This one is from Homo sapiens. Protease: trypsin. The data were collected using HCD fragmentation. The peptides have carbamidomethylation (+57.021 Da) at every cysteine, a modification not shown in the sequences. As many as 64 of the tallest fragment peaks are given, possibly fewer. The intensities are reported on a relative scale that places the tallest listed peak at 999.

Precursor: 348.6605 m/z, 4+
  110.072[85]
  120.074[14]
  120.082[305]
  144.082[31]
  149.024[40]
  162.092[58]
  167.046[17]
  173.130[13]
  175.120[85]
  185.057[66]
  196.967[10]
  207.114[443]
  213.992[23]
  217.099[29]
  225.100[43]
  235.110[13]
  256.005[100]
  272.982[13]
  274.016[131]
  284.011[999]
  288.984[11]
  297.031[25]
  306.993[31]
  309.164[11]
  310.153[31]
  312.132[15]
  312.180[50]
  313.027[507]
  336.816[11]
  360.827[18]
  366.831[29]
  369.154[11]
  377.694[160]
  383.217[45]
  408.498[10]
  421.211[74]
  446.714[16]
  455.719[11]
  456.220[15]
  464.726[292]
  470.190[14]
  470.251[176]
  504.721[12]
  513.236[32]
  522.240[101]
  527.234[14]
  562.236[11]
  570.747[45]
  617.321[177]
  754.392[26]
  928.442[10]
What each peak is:
ion	m/z
y1 +R	175.120
y2 +H	312.180
y3 +A	383.217
y4 +S	470.251
y5 +F	617.321
y5++	309.164
y6++ +H	377.694
y7++ +S	421.211
y8 +S	928.442
y8++	464.726
y8+++	310.153
y9++ +N[+0.9840]	522.240
b2 +SF	235.110
y8-H2O++	455.719
y9-H2O++	513.236
y10-NH3++	570.747
b2-H2O	217.099
a2	207.114
int(SH)	225.100
int(SSH)	312.132
imm(H)	110.072
imm(F)	120.082
Peptide: SFNN[+0.9840]SSHFSAHR (prob. 0.95)
Theoretical neutral mass: 1390.6014 Da
Share of listed intensity explained: 50%
Bonds covered: 10 of 11
Protein match: Zinc finger and SCAN domain-containing protein 29 (ZSCAN29, Q8IWY8)
Location: 770-781
Order not shown by the fragments: S1-F2